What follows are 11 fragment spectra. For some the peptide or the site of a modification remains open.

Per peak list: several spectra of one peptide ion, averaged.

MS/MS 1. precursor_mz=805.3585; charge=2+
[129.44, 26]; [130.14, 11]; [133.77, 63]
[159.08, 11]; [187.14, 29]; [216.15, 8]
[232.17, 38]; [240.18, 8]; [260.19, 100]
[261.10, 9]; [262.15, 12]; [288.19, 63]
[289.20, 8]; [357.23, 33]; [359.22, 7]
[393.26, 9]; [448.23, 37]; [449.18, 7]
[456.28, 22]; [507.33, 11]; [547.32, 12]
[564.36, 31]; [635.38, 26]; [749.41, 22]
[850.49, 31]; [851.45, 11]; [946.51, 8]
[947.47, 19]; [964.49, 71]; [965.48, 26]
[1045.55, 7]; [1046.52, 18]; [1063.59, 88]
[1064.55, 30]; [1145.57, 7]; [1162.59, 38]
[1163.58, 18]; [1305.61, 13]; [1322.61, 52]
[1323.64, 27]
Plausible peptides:
1. TWC[Carbamidomethyl]VVNTNAGNMDK (confidence 99%)
Labelled peaks:
[129.44, 26] = unassigned; [130.14, 11] = y1-NH3; [133.77, 63] = unassigned
[159.08, 11] = immonium W; [187.14, 29] = unassigned; [216.15, 8] = unassigned
[232.17, 38] = unassigned; [240.18, 8] = unassigned; [260.19, 100] = a2
[261.10, 9] = unassigned; [262.15, 12] = y2; [288.19, 63] = b2
[289.20, 8] = unassigned; [357.23, 33] = unassigned; [359.22, 7] = unassigned
[393.26, 9] = y3; [448.23, 37] = b3; [449.18, 7] = b3 M+1
[456.28, 22] = unassigned; [507.33, 11] = y4; [547.32, 12] = b4
[564.36, 31] = y5; [635.38, 26] = y6; [749.41, 22] = y7
[850.49, 31] = y8; [851.45, 11] = y8 M+1; [946.51, 8] = y9-H2O
[947.47, 19] = y9-NH3 or a8; [964.49, 71] = y9; [965.48, 26] = y9 M+1
[1045.55, 7] = y10-H2O; [1046.52, 18] = b9; [1063.59, 88] = y10
[1064.55, 30] = y10 M+1; [1145.57, 7] = y11-NH3; [1162.59, 38] = y11
[1163.58, 18] = y11 M+1; [1305.61, 13] = y12-NH3; [1322.61, 52] = y12
[1323.64, 27] = y12 M+1

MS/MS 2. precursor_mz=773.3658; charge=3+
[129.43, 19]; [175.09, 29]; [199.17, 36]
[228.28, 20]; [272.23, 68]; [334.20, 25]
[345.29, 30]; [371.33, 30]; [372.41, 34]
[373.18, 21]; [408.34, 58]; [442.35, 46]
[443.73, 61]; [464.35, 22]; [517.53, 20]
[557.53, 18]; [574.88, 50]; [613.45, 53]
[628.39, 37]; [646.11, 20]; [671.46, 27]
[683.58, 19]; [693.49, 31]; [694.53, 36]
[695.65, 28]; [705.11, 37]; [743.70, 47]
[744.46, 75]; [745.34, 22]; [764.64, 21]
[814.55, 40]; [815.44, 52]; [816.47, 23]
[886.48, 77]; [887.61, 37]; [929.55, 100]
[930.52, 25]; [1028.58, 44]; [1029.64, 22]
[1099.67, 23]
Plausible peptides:
1. RGDAAAAMAAFDAAVDADADAVPR (confidence 99%)
Labelled peaks:
[129.43, 19] = unassigned; [175.09, 29] = y1; [199.17, 36] = unassigned
[228.28, 20] = unassigned; [272.23, 68] = y2; [334.20, 25] = unassigned
[345.29, 30] = unassigned; [371.33, 30] = y3; [372.41, 34] = y7^2+
[373.18, 21] = unassigned; [408.34, 58] = b9^2+; [442.35, 46] = y4
[443.73, 61] = b10^2+; [464.35, 22] = unassigned; [517.53, 20] = b11^2+
[557.53, 18] = y5; [574.88, 50] = b12^2+; [613.45, 53] = b7
[628.39, 37] = y6; [646.11, 20] = b14^2+; [671.46, 27] = unassigned
[683.58, 19] = unassigned; [693.49, 31] = unassigned; [694.53, 36] = unassigned
[695.65, 28] = unassigned; [705.11, 37] = unassigned; [743.70, 47] = unassigned
[744.46, 75] = b8; [745.34, 22] = b8 M+1; [764.64, 21] = unassigned
[814.55, 40] = y8; [815.44, 52] = b9; [816.47, 23] = b9 M+1
[886.48, 77] = b10; [887.61, 37] = b10 M+1; [929.55, 100] = y9
[930.52, 25] = y9 M+1; [1028.58, 44] = y10; [1029.64, 22] = y10 M+1
[1099.67, 23] = y11

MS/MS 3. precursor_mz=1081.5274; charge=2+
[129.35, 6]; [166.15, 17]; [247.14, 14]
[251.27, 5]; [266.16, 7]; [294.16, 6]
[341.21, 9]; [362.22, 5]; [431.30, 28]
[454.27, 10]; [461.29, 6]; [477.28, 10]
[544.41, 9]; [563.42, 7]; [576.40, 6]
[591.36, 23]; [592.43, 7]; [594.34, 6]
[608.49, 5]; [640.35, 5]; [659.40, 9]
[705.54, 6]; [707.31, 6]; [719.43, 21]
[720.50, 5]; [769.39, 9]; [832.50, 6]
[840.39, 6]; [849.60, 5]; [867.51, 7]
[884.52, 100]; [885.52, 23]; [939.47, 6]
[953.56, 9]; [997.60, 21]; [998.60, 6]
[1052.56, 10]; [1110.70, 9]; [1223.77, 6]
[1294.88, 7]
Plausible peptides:
1. VM[Oxidation]VDDYEALLIPQDIHQF (confidence 99%)
Labelled peaks:
[129.35, 6] = unassigned; [166.15, 17] = y1; [247.14, 14] = b2
[251.27, 5] = unassigned; [266.16, 7] = unassigned; [294.16, 6] = y2
[341.21, 9] = unassigned; [362.22, 5] = unassigned; [431.30, 28] = y3
[454.27, 10] = unassigned; [461.29, 6] = b4; [477.28, 10] = unassigned
[544.41, 9] = y4; [563.42, 7] = unassigned; [576.40, 6] = b5
[591.36, 23] = unassigned; [592.43, 7] = unassigned; [594.34, 6] = unassigned
[608.49, 5] = unassigned; [640.35, 5] = unassigned; [659.40, 9] = y5
[705.54, 6] = unassigned; [707.31, 6] = unassigned; [719.43, 21] = unassigned
[720.50, 5] = unassigned; [769.39, 9] = y6-H2O; [832.50, 6] = unassigned
[840.39, 6] = a7; [849.60, 5] = unassigned; [867.51, 7] = y7-NH3
[884.52, 100] = y7; [885.52, 23] = y7 M+1; [939.47, 6] = b8
[953.56, 9] = unassigned; [997.60, 21] = y8; [998.60, 6] = y8 M+1
[1052.56, 10] = b9; [1110.70, 9] = y9; [1223.77, 6] = y10
[1294.88, 7] = y11

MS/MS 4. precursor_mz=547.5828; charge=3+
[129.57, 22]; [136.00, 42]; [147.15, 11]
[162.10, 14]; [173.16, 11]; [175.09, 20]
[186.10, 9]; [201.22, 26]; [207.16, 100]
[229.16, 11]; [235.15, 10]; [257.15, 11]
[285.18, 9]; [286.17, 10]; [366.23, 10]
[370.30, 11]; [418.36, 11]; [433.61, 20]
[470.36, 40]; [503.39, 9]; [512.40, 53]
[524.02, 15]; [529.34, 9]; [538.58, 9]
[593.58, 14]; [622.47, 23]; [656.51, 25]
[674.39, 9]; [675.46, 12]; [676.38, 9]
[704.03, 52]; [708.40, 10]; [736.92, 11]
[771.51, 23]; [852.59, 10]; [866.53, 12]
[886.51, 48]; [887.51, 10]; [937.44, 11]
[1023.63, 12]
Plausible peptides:
1. SFYGYHDDGEPVVR (confidence 99%)
Labelled peaks:
[129.57, 22] = unassigned; [136.00, 42] = immonium Y; [147.15, 11] = unassigned
[162.10, 14] = unassigned; [173.16, 11] = unassigned; [175.09, 20] = y1
[186.10, 9] = unassigned; [201.22, 26] = unassigned; [207.16, 100] = a2
[229.16, 11] = unassigned; [235.15, 10] = b2; [257.15, 11] = unassigned
[285.18, 9] = unassigned; [286.17, 10] = unassigned; [366.23, 10] = unassigned
[370.30, 11] = a3; [418.36, 11] = unassigned; [433.61, 20] = unassigned
[470.36, 40] = y4; [503.39, 9] = y9-H2O^2+; [512.40, 53] = y9^2+
[524.02, 15] = unassigned; [529.34, 9] = unassigned; [538.58, 9] = unassigned
[593.58, 14] = unassigned; [622.47, 23] = y11^2+; [656.51, 25] = y6
[674.39, 9] = unassigned; [675.46, 12] = b12-H2O^2+; [676.38, 9] = unassigned
[704.03, 52] = y12^2+; [708.40, 10] = unassigned; [736.92, 11] = unassigned
[771.51, 23] = y7; [852.59, 10] = unassigned; [866.53, 12] = unassigned
[886.51, 48] = y8; [887.51, 10] = y8 M+1; [937.44, 11] = unassigned
[1023.63, 12] = y9

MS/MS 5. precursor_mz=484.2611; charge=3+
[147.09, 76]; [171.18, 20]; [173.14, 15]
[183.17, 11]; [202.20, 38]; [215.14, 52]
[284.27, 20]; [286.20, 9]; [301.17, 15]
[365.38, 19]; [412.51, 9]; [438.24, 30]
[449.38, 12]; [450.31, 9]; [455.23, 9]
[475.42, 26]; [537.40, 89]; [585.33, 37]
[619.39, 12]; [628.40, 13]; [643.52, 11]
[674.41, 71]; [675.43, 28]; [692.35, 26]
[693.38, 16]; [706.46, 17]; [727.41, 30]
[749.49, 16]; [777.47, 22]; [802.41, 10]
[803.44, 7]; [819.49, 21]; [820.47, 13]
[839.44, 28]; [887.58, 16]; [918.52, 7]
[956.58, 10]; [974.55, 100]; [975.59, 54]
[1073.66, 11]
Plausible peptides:
1. TLYVSNVHFAATK (confidence 99%)
Labelled peaks:
[147.09, 76] = y1; [171.18, 20] = unassigned; [173.14, 15] = unassigned
[183.17, 11] = unassigned; [202.20, 38] = unassigned; [215.14, 52] = b2
[284.27, 20] = unassigned; [286.20, 9] = unassigned; [301.17, 15] = y3-H2O
[365.38, 19] = unassigned; [412.51, 9] = unassigned; [438.24, 30] = unassigned
[449.38, 12] = unassigned; [450.31, 9] = unassigned; [455.23, 9] = unassigned
[475.42, 26] = unassigned; [537.40, 89] = y5 or y10^2+; [585.33, 37] = unassigned
[619.39, 12] = unassigned; [628.40, 13] = unassigned; [643.52, 11] = unassigned
[674.41, 71] = y6; [675.43, 28] = unassigned; [692.35, 26] = unassigned
[693.38, 16] = unassigned; [706.46, 17] = unassigned; [727.41, 30] = unassigned
[749.49, 16] = unassigned; [777.47, 22] = b7; [802.41, 10] = unassigned
[803.44, 7] = unassigned; [819.49, 21] = unassigned; [820.47, 13] = unassigned
[839.44, 28] = unassigned; [887.58, 16] = y8; [918.52, 7] = unassigned
[956.58, 10] = y9-H2O; [974.55, 100] = y9; [975.59, 54] = y9 M+1
[1073.66, 11] = y10

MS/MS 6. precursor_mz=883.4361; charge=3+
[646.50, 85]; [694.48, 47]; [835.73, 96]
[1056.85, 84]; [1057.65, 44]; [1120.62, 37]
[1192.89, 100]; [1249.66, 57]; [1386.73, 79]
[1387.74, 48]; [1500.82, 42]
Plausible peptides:
1. TYNASITLDGILHEETEDGTVLEK (confidence 90%)
Labelled peaks:
[646.50, 85] = y6; [694.48, 47] = unassigned; [835.73, 96] = y15^2+
[1056.85, 84] = y19^2+; [1057.65, 44] = unassigned; [1120.62, 37] = y10
[1192.89, 100] = y22^2+; [1249.66, 57] = y11; [1386.73, 79] = y12
[1387.74, 48] = y12 M+1; [1500.82, 42] = unassigned

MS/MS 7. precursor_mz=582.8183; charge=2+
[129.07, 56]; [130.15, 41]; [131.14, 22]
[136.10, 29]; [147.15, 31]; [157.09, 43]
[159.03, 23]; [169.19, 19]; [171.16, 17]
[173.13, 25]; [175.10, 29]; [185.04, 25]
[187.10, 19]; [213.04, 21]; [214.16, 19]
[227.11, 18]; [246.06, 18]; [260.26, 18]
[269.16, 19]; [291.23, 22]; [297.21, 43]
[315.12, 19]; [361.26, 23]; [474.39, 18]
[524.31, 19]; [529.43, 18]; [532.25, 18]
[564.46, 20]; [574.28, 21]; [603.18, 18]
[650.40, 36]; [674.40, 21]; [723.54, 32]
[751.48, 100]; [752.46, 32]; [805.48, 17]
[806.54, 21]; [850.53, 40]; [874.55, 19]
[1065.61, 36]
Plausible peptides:
1. VGGTVTSMATIK (confidence 99%)
Labelled peaks:
[129.07, 56] = a2; [130.15, 41] = unassigned; [131.14, 22] = unassigned
[136.10, 29] = unassigned; [147.15, 31] = y1; [157.09, 43] = b2
[159.03, 23] = unassigned; [169.19, 19] = unassigned; [171.16, 17] = unassigned
[173.13, 25] = unassigned; [175.10, 29] = unassigned; [185.04, 25] = unassigned
[187.10, 19] = unassigned; [213.04, 21] = unassigned; [214.16, 19] = b3
[227.11, 18] = unassigned; [246.06, 18] = unassigned; [260.26, 18] = y2
[269.16, 19] = unassigned; [291.23, 22] = unassigned; [297.21, 43] = b4-H2O
[315.12, 19] = b4; [361.26, 23] = y3; [474.39, 18] = unassigned
[524.31, 19] = y11-H2O^2+; [529.43, 18] = unassigned; [532.25, 18] = unassigned
[564.46, 20] = unassigned; [574.28, 21] = unassigned; [603.18, 18] = unassigned
[650.40, 36] = y6; [674.40, 21] = unassigned; [723.54, 32] = unassigned
[751.48, 100] = y7; [752.46, 32] = y7 M+1; [805.48, 17] = unassigned
[806.54, 21] = unassigned; [850.53, 40] = y8; [874.55, 19] = unassigned
[1065.61, 36] = y11

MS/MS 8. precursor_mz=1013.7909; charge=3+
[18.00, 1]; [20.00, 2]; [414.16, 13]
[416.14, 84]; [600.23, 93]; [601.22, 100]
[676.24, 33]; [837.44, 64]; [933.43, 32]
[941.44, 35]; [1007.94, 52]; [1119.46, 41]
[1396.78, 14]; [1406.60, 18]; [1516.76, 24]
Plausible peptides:
1. TKTETDGDAM[Oxidation]DVDKPSNVADGEAELGTEK (confidence 60%)
2. something else (confidence 40%)
Labelled peaks:
[18.00, 1] = unassigned; [20.00, 2] = unassigned; [414.16, 13] = unassigned
[416.14, 84] = y4-H2O; [600.23, 93] = unassigned; [601.22, 100] = unassigned
[676.24, 33] = b6 or y6; [837.44, 64] = unassigned; [933.43, 32] = y9
[941.44, 35] = unassigned; [1007.94, 52] = p-H2O^3+; [1119.46, 41] = y11
[1396.78, 14] = y27-H2O^2+; [1406.60, 18] = unassigned; [1516.76, 24] = y15

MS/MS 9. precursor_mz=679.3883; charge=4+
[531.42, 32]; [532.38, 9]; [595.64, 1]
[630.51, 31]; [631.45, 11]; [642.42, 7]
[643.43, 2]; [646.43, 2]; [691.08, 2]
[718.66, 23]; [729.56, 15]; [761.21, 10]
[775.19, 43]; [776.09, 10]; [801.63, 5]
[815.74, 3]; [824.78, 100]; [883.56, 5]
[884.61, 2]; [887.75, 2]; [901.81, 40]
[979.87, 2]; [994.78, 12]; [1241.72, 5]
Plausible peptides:
1. REVAADVAALSSAHGLVPGLAVVIVGSR (confidence 90%)
Labelled peaks:
[531.42, 32] = y5; [532.38, 9] = y5 M+1; [595.64, 1] = unassigned
[630.51, 31] = y6; [631.45, 11] = y6 M+1; [642.42, 7] = b6
[643.43, 2] = b6 M+1; [646.43, 2] = unassigned; [691.08, 2] = unassigned
[718.66, 23] = b15^2+; [729.56, 15] = y7; [761.21, 10] = unassigned
[775.19, 43] = b16^2+; [776.09, 10] = unassigned; [801.63, 5] = unassigned
[815.74, 3] = b17-H2O^2+; [824.78, 100] = b17^2+; [883.56, 5] = b9
[884.61, 2] = b9 M+1; [887.75, 2] = unassigned; [901.81, 40] = b19^2+
[979.87, 2] = unassigned; [994.78, 12] = unassigned; [1241.72, 5] = b13

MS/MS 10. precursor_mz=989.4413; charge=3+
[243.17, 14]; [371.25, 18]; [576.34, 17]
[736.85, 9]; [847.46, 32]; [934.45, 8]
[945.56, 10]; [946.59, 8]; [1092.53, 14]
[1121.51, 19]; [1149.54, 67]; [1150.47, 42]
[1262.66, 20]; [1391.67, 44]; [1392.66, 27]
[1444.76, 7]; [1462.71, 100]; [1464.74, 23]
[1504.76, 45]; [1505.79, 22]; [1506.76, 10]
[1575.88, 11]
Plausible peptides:
1. RGSASADSDSSGAIELPSDAEGDSQEVNSK (confidence 90%)
Labelled peaks:
[243.17, 14] = unassigned; [371.25, 18] = unassigned; [576.34, 17] = y5
[736.85, 9] = unassigned; [847.46, 32] = b9; [934.45, 8] = b10
[945.56, 10] = unassigned; [946.59, 8] = unassigned; [1092.53, 14] = y10
[1121.51, 19] = a13; [1149.54, 67] = b13; [1150.47, 42] = b13 M+1
[1262.66, 20] = b14; [1391.67, 44] = b15; [1392.66, 27] = b15 M+1
[1444.76, 7] = y14-H2O; [1462.71, 100] = y14; [1464.74, 23] = unassigned
[1504.76, 45] = b16; [1505.79, 22] = b16 M+1; [1506.76, 10] = unassigned
[1575.88, 11] = y15

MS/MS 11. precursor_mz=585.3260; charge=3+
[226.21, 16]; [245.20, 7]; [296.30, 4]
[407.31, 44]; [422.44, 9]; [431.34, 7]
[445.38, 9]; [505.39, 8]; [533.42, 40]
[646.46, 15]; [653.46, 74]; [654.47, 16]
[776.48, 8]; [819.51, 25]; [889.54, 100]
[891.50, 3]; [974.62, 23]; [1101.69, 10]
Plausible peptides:
1. TRFQIGDALVFVYPK (confidence 90%)
Labelled peaks:
[226.21, 16] = y2-H2O; [245.20, 7] = unassigned; [296.30, 4] = unassigned
[407.31, 44] = y3; [422.44, 9] = unassigned; [431.34, 7] = unassigned
[445.38, 9] = b8^2+; [505.39, 8] = a4; [533.42, 40] = b4
[646.46, 15] = b5; [653.46, 74] = y5; [654.47, 16] = y5 M+1
[776.48, 8] = unassigned; [819.51, 25] = unassigned; [889.54, 100] = b8
[891.50, 3] = unassigned; [974.62, 23] = a9; [1101.69, 10] = b10

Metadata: Species sampled: Zea mays. Note that fragmentation was by HCD. Fragment tolerance: 0.5 m/z.